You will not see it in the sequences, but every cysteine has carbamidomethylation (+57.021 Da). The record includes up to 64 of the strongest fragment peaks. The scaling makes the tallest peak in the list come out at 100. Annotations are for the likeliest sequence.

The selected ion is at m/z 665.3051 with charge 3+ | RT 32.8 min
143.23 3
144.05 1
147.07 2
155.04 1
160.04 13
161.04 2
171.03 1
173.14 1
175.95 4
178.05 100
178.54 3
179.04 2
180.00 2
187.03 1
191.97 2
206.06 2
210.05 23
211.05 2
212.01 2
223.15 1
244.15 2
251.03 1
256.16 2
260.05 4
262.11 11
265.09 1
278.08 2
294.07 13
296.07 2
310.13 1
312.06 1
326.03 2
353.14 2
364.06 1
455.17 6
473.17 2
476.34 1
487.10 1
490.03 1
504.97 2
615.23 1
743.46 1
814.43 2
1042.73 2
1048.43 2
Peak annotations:
  1042.73 y10
Proposed peptide: SSYEDGPSEGLEKPDGQAK - moderate

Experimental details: Protein cleavage by trypsin. Spectra were acquired by HCD fragmentation. Fragment m/z values are accurate only to about 0.5.